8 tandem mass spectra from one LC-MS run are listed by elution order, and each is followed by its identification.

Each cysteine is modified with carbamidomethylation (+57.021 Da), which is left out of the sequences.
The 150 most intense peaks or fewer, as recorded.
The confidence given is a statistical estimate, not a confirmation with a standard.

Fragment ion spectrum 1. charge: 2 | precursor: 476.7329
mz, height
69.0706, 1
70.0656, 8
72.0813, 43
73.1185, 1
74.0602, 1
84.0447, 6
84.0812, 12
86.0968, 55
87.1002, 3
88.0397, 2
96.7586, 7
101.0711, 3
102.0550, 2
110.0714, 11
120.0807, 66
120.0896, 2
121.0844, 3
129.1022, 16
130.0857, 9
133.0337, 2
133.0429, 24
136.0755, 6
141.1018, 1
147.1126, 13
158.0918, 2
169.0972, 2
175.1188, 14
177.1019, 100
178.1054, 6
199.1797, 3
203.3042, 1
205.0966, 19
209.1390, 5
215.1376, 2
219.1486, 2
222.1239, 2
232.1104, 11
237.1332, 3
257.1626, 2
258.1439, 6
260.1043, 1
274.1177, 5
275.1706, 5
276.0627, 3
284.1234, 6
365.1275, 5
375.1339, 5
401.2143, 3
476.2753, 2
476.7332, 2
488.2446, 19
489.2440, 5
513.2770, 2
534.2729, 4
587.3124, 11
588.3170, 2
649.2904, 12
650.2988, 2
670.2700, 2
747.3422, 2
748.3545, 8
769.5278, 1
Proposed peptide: GFVDCVQK 98%
Peaks accounted for: 72.08: imm V | 84.04: imm Q-NH3 | 84.08: imm K-NH3 | 88.04: imm D | 101.07: imm Q | 120.08: imm F | 121.08: imm F iso1 | 129.10: y1-H2O | 130.09: y1-NH3 | 133.04: imm C(cam) | 147.11: y1 | 177.10: a2 | 178.11: a2 iso1 | 205.10: b2 | 232.11: internal-CV-CO | 257.16: y2-H2O | 258.14: y2-NH3 | 260.10: internal-CV | 275.17: y2 | 276.06: internal-DC | 375.13: internal-VDC | 476.73: prec++ | 534.27: y4 | 649.29: y5 | 650.30: y5 iso1 | 748.35: y6
Likely co-fragmented peptide: GFCVSPER, 2+, precursor 476.22. Ions: 175.12: y1 | 365.13: b3 | 401.21: y3 | 488.24: y4 | 587.31: y5 | 747.34: y6

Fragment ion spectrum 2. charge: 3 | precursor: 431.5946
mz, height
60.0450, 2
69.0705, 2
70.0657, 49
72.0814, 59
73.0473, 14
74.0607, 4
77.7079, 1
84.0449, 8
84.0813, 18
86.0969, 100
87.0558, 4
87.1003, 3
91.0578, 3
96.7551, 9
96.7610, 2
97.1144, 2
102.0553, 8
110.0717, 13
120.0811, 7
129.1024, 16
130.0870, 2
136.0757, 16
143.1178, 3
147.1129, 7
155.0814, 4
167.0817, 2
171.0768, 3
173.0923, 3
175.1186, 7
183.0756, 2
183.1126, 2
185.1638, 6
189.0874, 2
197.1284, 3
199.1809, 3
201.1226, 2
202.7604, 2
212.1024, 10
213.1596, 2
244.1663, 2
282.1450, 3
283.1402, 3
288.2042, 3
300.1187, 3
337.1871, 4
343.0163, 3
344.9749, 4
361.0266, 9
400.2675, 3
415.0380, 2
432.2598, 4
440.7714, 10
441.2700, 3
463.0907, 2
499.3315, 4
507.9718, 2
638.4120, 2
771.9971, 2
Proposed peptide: EAVIPNAVVRPK 90%
Peaks accounted for: 70.07: imm P | 72.08: imm V | 74.06: y1++ | 84.04: imm E-H2O | 84.08: imm K-NH3 | 86.10: imm L/I | 87.06: imm N | 87.10: imm L/I iso1 | 102.06: a1 | 129.10: y1-H2O | 130.09: y1-NH3 | 147.11: y1 | 173.09: a2 | 183.08: b2-H2O | 185.16: internal-VI-CO | 212.10: internal-PN | 213.16: internal-VI | 244.17: y2 | 282.15: b3-H2O | 283.14: internal-PNA | 400.27: y3 | 440.77: y8++ | 441.27: y8++ iso1 | 499.33: y4

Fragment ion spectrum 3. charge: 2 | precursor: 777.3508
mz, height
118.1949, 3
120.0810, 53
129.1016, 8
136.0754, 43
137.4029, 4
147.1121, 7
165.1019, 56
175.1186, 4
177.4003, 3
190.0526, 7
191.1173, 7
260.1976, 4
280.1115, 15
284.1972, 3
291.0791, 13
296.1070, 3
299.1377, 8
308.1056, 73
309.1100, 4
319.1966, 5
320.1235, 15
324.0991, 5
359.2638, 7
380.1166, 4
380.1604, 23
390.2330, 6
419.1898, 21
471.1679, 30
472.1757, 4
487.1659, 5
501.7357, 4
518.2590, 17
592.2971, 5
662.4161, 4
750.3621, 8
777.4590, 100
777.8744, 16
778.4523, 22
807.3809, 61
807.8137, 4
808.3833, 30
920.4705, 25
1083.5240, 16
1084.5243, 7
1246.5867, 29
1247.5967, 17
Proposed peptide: FCYYLGGTSDAATK 99%
Peaks accounted for: 120.08: imm F | 129.10: y1-H2O | 136.08: imm Y | 147.11: y1 | 280.11: a2 | 296.11: internal-CY-CO | 308.11: b2 | 309.11: b2 iso1 | 319.20: y3 | 324.10: internal-CY | 390.23: y4 | 471.17: b3 | 472.18: b3 iso1 | 487.17: internal-CYY | 592.30: y6 | 750.36: y8 | 807.38: y9 | 808.38: y9 iso1 | 920.47: y10 | 1083.52: y11 | 1084.52: y11 iso1 | 1246.59: y12 | 1247.60: y12 iso1

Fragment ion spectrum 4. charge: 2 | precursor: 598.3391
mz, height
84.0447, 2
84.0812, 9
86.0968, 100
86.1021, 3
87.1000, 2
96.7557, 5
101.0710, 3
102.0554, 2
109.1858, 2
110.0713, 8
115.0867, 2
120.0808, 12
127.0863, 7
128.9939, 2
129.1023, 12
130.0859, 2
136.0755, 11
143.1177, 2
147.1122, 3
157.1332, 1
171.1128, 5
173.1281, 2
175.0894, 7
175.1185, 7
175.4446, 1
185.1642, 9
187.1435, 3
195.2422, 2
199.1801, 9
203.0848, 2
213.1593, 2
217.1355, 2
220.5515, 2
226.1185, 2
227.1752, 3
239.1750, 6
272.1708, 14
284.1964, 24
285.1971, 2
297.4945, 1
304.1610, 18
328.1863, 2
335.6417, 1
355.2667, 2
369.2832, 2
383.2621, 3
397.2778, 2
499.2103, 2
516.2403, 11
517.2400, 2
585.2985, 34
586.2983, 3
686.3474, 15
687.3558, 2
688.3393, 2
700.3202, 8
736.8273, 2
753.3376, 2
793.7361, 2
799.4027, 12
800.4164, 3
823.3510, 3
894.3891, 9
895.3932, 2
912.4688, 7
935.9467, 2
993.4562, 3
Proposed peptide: LGILVDPSEPR 99%
Peaks accounted for: 84.04: imm E-H2O | 86.10: imm L/I | 87.10: imm L/I iso1 | 102.06: imm E | 143.12: a2 | 171.11: b2 | 175.12: y1 | 185.16: internal-LV-CO | 199.18: internal-IL-CO | 213.16: internal-LV | 227.18: internal-IL | 272.17: y2 | 284.20: b3 | 285.20: b3 iso1 | 328.19: internal-LVD | 369.28: a4 | 383.26: internal-GILV | 397.28: b4 | 585.30: y5 | 586.30: y5 iso1 | 700.32: y6 | 799.40: y7 | 912.47: y8

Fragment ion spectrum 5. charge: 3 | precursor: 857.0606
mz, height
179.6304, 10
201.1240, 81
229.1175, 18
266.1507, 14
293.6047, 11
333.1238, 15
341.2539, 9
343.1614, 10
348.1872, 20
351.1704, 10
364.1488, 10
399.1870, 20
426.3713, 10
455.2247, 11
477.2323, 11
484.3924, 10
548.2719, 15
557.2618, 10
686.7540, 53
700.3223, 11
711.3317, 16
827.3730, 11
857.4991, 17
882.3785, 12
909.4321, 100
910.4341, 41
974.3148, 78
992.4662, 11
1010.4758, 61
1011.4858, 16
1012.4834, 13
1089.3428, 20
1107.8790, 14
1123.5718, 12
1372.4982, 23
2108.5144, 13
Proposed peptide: EVANEGDALIAGGM[Oxidation]SQTPTYAEGGSK 90%
Peaks accounted for: 201.12: a2 | 229.12: b2 | 333.12: internal-AGGM[Oxidation] | 348.19: y4 | 364.15: internal-YAE | 455.22: y9++ | 477.23: y5 | 548.27: y6 | 711.33: y7 | 827.37: y17-NH3++ | 882.38: b9-NH3 | 909.43: y9 | 910.43: y9 iso1 | 992.47: y10-H2O | 1010.48: y10 | 1011.49: y10 iso1 | 1012.48: y10 iso2

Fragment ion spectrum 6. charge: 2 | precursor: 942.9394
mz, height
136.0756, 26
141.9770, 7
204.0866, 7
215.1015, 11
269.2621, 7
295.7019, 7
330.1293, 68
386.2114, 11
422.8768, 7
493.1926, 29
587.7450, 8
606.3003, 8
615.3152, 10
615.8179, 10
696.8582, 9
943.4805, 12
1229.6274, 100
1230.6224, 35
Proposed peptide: DVDYYPGLNLEGYPNR 90%
Peaks accounted for: 136.08: imm Y | 215.10: b2 | 330.13: b3 | 386.21: y3 | 493.19: b4 | 606.30: y5 | 615.32: y11++ | 615.82: y11++ iso1 | 696.86: y12++ | 1229.63: y11 | 1230.62: y11 iso1

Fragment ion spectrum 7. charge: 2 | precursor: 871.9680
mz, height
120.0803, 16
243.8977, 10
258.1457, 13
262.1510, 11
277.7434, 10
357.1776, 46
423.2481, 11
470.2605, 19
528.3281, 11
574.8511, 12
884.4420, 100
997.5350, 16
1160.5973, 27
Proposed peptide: LDQLIYIPLPDAESR 90%
Peaks accounted for: 262.15: y2 | 357.18: b3 | 470.26: b4 | 884.44: y8 | 997.54: y9 | 1160.60: y10

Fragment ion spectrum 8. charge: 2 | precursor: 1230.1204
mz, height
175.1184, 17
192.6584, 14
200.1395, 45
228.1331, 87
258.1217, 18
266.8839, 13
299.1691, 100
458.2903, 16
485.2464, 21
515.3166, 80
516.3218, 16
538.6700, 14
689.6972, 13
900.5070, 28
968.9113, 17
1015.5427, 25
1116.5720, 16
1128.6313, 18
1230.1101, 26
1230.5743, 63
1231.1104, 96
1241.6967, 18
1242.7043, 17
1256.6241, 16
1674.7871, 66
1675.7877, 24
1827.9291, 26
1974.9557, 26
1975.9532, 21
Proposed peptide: NIAWFGDDEGLIIDGTNIGPLTK 90%
Peaks accounted for: 200.14: a2 | 228.13: b2 | 258.12: internal-AW | 299.17: b3 | 458.29: y4 | 485.25: b4 | 515.32: y5 | 516.32: y5 iso1 | 900.51: y9 | 1015.54: y10 | 1116.57: y21++ | 1128.63: y11 | 1241.70: y12 | 1242.70: y12 iso1 | 1827.93: y18 | 1974.96: y19 | 1975.95: y19 iso1

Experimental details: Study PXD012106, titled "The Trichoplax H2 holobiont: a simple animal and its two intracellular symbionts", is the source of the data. The sample was obtained from Trichoplax sp. H2. Conditions of this sample: material: whole animals. Digestion was done with trypsin. Instrument: Q Exactive (fragmentation by HCD).